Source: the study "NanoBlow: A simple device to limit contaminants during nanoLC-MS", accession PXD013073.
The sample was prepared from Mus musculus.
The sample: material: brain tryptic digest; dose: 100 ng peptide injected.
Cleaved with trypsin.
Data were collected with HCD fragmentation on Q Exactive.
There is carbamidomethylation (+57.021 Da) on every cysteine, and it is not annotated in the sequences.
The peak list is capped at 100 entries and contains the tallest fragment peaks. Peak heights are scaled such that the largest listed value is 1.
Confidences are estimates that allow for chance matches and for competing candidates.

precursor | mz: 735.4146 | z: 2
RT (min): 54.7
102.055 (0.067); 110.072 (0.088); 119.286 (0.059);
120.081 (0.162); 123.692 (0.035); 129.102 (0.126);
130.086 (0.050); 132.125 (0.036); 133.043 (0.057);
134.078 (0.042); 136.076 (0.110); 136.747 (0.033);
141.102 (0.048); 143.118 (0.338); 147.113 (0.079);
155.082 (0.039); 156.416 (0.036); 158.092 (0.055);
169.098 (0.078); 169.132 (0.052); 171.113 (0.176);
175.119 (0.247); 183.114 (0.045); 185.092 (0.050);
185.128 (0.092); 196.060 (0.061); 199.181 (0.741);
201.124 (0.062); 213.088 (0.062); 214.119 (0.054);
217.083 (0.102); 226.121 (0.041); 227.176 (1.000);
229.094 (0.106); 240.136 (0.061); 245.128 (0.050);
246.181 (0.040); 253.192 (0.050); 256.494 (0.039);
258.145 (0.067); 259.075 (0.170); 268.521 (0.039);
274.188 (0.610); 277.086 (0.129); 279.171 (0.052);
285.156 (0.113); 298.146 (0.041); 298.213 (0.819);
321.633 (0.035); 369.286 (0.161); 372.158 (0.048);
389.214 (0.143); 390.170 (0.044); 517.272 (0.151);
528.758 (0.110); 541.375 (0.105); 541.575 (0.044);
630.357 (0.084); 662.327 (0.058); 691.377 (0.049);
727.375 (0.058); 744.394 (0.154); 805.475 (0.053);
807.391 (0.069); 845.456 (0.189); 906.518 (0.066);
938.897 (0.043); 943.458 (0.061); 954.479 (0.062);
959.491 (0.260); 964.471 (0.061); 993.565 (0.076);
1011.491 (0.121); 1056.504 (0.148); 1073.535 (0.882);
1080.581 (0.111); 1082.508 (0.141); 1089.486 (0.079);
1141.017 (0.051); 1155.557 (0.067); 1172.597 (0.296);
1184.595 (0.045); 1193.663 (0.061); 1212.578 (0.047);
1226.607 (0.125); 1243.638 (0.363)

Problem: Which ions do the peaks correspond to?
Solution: 175.119: y1, 274.188: y2, 389.214: y3, 517.272: y4, 630.357: y5, 744.394: y6, 845.456: y7, 959.491: y8, 1073.535: y9, 1172.597: y10, 1243.638: y11, 227.176: b2, 298.213: b3, 158.092: y1-NH3, 727.375: y6-NH3, 1056.504: y9-NH3, 528.758: y9-NH3(2+), 1226.607: y11-NH3, 199.181: a2, 143.118: int(AV-CO), 171.113: int(AV), 185.128: int(LA), 214.119: int(VN), 229.094: int(NN), 285.156: int(AVN)

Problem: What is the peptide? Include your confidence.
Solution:
- LLAVNNTNLQDVR (0.99)

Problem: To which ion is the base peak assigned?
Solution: m/z 227.176 = b2; the first 2 residues (LL), charge 1+.

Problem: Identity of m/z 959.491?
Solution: m/z 959.491 represents y8, namely the last 8 residues (NTNLQDVR), charge 1+.

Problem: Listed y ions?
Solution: y1, y2, y3, y4, y5, y6, y7, y8, y9, y10 and y11.